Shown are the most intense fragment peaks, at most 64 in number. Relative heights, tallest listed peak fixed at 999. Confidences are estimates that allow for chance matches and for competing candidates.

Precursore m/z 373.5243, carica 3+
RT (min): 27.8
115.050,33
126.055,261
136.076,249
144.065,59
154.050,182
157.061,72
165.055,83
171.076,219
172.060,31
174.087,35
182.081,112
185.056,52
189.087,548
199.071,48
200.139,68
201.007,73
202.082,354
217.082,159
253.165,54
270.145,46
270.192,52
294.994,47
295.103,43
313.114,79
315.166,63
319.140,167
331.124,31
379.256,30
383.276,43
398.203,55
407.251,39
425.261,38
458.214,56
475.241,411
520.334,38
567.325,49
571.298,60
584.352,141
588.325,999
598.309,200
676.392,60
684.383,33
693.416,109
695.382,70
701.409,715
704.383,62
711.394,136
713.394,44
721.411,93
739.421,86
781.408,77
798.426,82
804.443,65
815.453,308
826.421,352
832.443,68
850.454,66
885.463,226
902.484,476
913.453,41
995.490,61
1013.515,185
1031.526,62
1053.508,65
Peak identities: 136.08 [Y immonium]; 174.09 [internal-SN-CO]; 182.08 [y1]; 189.09 [a2]; 199.07 [b2-H2O]; 202.08 [internal-SN]; 217.08 [b2]; 270.19 [internal-IR]; 313.11 [internal-ESN-H2O]; 315.17 [internal-SNI]; 319.14 [y2]; 331.12 [internal-ESN]; 383.28 [internal-IIR]; 407.25 [internal-IRH]; 458.21 [y3-NH3]; 475.24 [y3]; 520.33 [internal-IIRH]; 571.30 [y4-NH3]; 588.33 [y4]; 684.38 [y5-NH3]; 701.41 [y5]; 798.43 [y6-NH3]; 815.45 [y6]; 885.46 [y7-NH3]; 902.48 [y7]; 1013.52 [y8-H2O]; 1031.53 [y8]
Suggested sequence: SESNIIRHY
Assignment confidence: 0.99
Runners-up: -
Molecular formula: C48H75N15O16
Mass error: -0.5 ppm
Explained intensity: 63%
Cleavages seen: 8 of 8
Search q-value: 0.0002
Measured neutral mass: 1117.551 Da

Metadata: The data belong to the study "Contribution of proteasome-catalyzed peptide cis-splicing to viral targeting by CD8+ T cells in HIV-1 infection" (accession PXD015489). Sampled organism(s): Homo sapiens. Sample details: strain: C8166; material: T cell line cells; treatment: HIV-1 IIIB infection; extract: HLA class I-bound peptides (W6/32 immunoprecipitation). Peptides analyzed as is, no protease digest. For these measurements the instrument was Orbitrap Fusion Lumos.